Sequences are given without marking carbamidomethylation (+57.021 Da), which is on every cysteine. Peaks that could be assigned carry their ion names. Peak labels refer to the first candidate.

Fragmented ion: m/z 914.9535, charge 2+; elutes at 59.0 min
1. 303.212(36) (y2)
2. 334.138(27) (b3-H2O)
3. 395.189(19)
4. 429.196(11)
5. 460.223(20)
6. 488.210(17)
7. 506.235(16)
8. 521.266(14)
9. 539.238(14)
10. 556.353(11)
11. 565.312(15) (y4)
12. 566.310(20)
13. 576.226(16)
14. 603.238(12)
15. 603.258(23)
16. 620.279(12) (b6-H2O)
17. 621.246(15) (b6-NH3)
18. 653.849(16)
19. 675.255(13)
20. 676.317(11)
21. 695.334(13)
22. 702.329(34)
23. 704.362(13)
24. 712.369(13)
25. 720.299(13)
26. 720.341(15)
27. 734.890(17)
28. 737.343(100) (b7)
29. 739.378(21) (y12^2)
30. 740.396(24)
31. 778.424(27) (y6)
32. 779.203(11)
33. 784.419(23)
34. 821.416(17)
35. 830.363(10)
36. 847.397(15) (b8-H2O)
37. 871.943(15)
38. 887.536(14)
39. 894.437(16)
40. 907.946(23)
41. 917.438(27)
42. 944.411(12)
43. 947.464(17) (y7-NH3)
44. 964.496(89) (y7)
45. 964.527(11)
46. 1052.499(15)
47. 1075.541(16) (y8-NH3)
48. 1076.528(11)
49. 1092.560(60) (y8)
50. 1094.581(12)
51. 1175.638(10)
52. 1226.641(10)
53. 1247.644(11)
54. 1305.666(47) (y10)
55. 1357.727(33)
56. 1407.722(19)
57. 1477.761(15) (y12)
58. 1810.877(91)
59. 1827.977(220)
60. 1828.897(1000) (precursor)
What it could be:
#1 STYATNVQWNVFDKR (0.99)
Molecular formula: C82H121N23O25; Calculated mass: 1827.8904 Da; Error: +1.1 ppm; Matched intensity: 61%; Backbone bonds with an ion: 7 of 14; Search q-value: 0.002; Protein match: TonB-dependent Receptor Plug Domain (SAMN05444388_10978, A0A1M5S0F2); Neutral mass: 1827.892 Da

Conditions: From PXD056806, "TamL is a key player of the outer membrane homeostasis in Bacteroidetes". Sampled organism(s): Flavobacterium johnsoniae. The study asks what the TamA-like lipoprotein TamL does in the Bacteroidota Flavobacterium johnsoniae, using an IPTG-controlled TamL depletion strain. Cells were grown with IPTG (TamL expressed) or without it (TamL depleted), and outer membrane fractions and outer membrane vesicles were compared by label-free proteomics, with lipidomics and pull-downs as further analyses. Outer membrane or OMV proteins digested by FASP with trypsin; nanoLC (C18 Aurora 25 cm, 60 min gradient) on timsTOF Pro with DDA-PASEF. Sample conditions: medium: CYE medium. Digested with trypsin. Run on timsTOF Pro.